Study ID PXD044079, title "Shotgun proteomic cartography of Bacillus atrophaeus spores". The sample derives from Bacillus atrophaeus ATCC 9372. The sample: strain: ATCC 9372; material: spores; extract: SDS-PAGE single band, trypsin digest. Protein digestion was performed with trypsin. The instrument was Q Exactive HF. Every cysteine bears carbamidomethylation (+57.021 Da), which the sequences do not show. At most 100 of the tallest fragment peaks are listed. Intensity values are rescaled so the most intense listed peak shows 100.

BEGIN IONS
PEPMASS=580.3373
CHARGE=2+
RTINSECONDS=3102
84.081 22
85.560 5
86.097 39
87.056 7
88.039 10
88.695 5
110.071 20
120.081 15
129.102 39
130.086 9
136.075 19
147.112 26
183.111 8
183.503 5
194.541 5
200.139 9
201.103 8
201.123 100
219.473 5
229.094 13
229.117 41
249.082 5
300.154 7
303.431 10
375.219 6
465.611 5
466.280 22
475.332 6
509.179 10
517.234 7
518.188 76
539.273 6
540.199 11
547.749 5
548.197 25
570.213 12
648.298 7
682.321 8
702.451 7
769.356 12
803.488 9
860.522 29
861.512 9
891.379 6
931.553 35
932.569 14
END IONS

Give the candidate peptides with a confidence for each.
#1 DIAGTVQSIKK (confidence 0.99)

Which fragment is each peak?
147.112 is y1 +K, 702.451 is y6, 803.488 is y7 +T, 860.522 is y8 +G, 931.553 is y9 +A, 466.280 is y9++, 229.117 is b2 +DI, 300.154 is b3 +A, 129.102 is y1-H2O, 130.086 is y1-NH3, 88.039 is a1, 201.123 is a2, 84.081 is imm(K-NH3), 86.097 is imm(L/I)

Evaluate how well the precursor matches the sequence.
Error -0.7 ppm vs. calculated m/z 580.3377.

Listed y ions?
y1, y6, y7, y8 and y9.

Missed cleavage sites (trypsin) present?
The chain stayed uncut after K10, which makes 1.

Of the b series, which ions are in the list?
b2 and b3.